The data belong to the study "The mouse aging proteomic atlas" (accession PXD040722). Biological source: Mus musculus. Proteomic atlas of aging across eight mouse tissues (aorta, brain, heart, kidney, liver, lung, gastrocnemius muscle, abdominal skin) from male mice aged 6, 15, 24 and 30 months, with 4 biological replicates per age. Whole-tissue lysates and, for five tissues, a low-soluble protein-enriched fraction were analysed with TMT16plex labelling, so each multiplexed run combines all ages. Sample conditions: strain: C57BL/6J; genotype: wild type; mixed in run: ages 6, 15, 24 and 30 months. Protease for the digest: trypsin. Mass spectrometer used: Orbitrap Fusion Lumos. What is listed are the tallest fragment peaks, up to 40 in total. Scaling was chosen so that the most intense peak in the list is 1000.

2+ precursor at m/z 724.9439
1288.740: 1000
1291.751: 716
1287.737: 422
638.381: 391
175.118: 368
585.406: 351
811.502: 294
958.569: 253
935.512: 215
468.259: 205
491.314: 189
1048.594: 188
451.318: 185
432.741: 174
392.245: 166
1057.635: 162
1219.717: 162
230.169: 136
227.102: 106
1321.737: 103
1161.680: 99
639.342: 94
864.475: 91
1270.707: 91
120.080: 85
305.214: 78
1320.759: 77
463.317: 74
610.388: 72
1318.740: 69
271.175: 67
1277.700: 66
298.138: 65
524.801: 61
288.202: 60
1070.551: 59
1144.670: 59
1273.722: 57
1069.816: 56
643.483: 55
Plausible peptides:
  [+304.2071]-SVFPEAIIIR (0.99)
Formula: C62[13C]7H114N14[15N]2O17
Monoisotopic mass: 1447.8723 Da
Error: +0.6 ppm
Explained intensity: 47%
From protein: NADH dehydrogenase [ubiquinone] 1 alpha subcomplex subunit 9, mitochondrial (Ndufa9, Q9DC69)
Matched peaks: 120.080 (imm. F); 175.118 (y1); 227.102 (int(PE)); 271.175 (y2-NH3); 288.202 (y2); 298.138 (int(PEA)); 305.214 (tag ion); 392.245 (b1); 463.317 (a2); 491.314 (b2); 585.406 (y5); 610.388 (a3); 638.381 (b3); 811.502 (y7); 864.475 (b5); 935.512 (b6); 958.569 (y8); 1048.594 (b7); 1057.635 (y9); 1161.680 (b8)